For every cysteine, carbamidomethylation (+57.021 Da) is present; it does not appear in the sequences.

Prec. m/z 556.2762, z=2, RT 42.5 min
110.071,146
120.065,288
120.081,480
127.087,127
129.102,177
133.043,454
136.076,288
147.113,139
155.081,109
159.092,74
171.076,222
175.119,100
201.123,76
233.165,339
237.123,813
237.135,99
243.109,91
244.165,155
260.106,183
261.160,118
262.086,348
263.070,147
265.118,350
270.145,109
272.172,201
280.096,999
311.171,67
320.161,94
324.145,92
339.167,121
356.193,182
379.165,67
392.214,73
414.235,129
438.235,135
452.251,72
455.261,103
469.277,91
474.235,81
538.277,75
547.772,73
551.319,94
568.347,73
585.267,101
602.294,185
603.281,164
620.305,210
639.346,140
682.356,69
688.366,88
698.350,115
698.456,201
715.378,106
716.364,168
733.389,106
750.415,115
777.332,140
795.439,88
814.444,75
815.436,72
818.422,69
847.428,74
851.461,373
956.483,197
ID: TYLGNALVCT
Est. probability: 99%
Modified residues: only the fixed ones; Molecular formula: C48H78N12O16S; Explained intensity: 48%; Bonds covered: 5 of 9; Source protein: Fibronectin (FN1, P02751); Residues: 68-77; Observed mass: 1110.538 Da; Stretches of unproven order: T1-Y2, L3-A6
Interpreted peaks:
mz,ion
120.065,y1+
133.043,imm(C(cam))
136.076,imm(Y)
237.123,a2+
243.109,internal-GNA
260.106,internal-VC
262.086,y2-H2O+
265.118,b2+
280.096,y2+
356.193,internal-LGNA
379.165,y3+
474.235,y4-H2O+
602.294,b6-H2O+
603.281,b6-NH3+
620.305,b6+
715.378,b7-H2O+
716.364,b7-NH3+
733.389,b7+
814.444,b8-H2O+
815.436,b8-NH3+
847.428,y8+

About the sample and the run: The specimen is from Homo sapiens. Enzyme used for proteolysis: trypsin. Mass spectrometer: Orbitrap Fusion Lumos. Fragmentation method: HCD.